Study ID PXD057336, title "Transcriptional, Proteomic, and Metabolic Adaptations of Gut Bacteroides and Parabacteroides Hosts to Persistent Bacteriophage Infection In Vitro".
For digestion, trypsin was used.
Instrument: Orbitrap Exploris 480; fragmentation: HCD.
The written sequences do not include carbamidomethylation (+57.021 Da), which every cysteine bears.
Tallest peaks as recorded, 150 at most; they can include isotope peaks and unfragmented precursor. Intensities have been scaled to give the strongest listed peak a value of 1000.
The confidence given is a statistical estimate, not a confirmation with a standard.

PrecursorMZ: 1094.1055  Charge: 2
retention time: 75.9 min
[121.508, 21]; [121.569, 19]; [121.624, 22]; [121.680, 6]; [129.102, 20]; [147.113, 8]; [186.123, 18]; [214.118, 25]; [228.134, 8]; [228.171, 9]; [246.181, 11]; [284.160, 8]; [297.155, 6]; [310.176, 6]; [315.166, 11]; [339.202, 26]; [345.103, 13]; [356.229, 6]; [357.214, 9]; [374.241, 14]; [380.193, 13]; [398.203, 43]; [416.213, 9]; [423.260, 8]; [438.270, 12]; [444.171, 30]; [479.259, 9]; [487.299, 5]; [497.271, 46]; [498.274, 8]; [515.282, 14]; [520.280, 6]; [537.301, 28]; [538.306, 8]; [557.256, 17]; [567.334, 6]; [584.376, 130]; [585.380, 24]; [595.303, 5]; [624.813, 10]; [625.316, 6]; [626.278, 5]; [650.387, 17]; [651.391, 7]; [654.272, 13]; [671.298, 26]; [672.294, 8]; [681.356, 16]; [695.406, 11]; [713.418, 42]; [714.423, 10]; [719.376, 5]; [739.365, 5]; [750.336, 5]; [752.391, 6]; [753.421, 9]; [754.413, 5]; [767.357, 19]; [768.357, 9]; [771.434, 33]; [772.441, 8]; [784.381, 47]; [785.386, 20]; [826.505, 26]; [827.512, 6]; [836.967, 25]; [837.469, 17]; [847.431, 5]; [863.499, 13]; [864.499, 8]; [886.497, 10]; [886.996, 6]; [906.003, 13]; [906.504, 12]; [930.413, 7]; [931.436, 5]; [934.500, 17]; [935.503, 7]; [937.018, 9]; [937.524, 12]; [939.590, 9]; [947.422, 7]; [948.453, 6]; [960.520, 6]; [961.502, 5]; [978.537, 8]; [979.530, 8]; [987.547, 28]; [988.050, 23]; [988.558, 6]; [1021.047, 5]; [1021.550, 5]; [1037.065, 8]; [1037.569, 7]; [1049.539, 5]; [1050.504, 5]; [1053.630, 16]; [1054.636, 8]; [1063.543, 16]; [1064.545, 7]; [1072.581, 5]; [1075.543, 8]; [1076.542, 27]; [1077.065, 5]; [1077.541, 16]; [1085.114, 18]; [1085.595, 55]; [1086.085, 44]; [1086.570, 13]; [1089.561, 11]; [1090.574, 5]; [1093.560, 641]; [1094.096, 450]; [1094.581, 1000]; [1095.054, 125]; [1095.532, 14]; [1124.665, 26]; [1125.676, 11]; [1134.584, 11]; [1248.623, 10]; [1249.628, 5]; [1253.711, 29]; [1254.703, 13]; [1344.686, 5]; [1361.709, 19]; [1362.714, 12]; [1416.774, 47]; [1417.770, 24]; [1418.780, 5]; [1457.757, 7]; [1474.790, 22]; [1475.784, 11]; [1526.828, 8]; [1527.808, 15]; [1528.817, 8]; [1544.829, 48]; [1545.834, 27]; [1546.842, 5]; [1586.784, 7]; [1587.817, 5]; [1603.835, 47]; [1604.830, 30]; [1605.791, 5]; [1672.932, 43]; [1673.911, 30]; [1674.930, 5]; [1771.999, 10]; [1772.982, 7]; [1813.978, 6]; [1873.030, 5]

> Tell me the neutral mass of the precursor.
That works out to 2186.196 Da: (m/z − 1.00728) × 2.

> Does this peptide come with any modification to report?
None.

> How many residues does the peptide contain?
A total of 19 residues.

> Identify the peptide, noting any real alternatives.
NVTTVKQYEANIIEPLQVK - high

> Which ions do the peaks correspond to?
m/z 129.102: y1-H2O
m/z 147.113: y1
m/z 186.123: a2
m/z 214.118: b2
m/z 228.134: internal NI
m/z 228.171: y2-H2O
m/z 246.181: y2
m/z 297.155: b3-H2O
m/z 315.166: b3
m/z 339.202: internal PLQ
m/z 356.229: y3-H2O
m/z 357.214: y3-NH3
m/z 374.241: y3
m/z 398.203: b4-H2O
m/z 416.213: b4
m/z 438.270: internal PLQV
m/z 497.271: b5-H2O
m/z 498.274: b5-H2O M+1
m/z 515.282: b5
m/z 584.376: y5
m/z 585.380: y5 M+1
m/z 624.813: b11(2+)
m/z 625.316: b11(2+) M+1
m/z 681.356: b12(2+)
m/z 695.406: y6-H2O
m/z 713.418: y6
m/z 714.423: y6 M+1
m/z 753.421: b7-H2O
m/z 754.413: b7-NH3
m/z 771.434: b7
m/z 772.441: b7 M+1
m/z 826.505: y7
m/z 827.512: y7 M+1
m/z 836.967: y14(2+)
m/z 837.469: y14(2+) M+1
m/z 886.497: y15(2+)
m/z 886.996: y15(2+) M+1
m/z 906.504: a8
m/z 934.500: b8
m/z 935.503: b8 M+1
m/z 937.018: y16(2+)
m/z 937.524: y16(2+) M+1
m/z 939.590: y8
m/z 978.537: y17-H2O(2+)
m/z 987.547: y17(2+)
m/z 988.050: y17(2+) M+1
m/z 988.558: y17(2+) M+2
m/z 1021.047: b18(2+)
m/z 1021.550: b18(2+) M+1
m/z 1053.630: y9
m/z 1054.636: y9 M+1
m/z 1063.543: b9
m/z 1064.545: b9 M+1
m/z 1085.595: parent-NH3(2+)
m/z 1124.665: y10
m/z 1125.676: y10 M+1
m/z 1134.584: b10
m/z 1248.623: b11
m/z 1249.628: b11 M+1
m/z 1253.711: y11
m/z 1254.703: y11 M+1
m/z 1344.686: b12-NH3
m/z 1361.709: b12
m/z 1362.714: b12 M+1
m/z 1416.774: y12
m/z 1417.770: y12 M+1
m/z 1418.780: y12 M+2
m/z 1457.757: b13-NH3
m/z 1474.790: b13
m/z 1475.784: b13 M+1
m/z 1526.828: y13-H2O
m/z 1527.808: y13-NH3
m/z 1528.817: y13-NH3 M+1
m/z 1544.829: y13
m/z 1545.834: y13 M+1
m/z 1546.842: y13 M+2
m/z 1603.835: b14
m/z 1604.830: b14 M+1
m/z 1672.932: y14
m/z 1771.999: y15
m/z 1813.978: b16
m/z 1873.030: y16

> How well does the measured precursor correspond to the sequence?
Calc. m/z 1094.1046, error +0.8 ppm.

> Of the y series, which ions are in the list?
y1, y2, y3, y5, y6, y7, y8, y9, y10, y11, y12, y13, y14, y15, y16 and y17.

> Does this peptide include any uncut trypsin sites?
1 (after K6).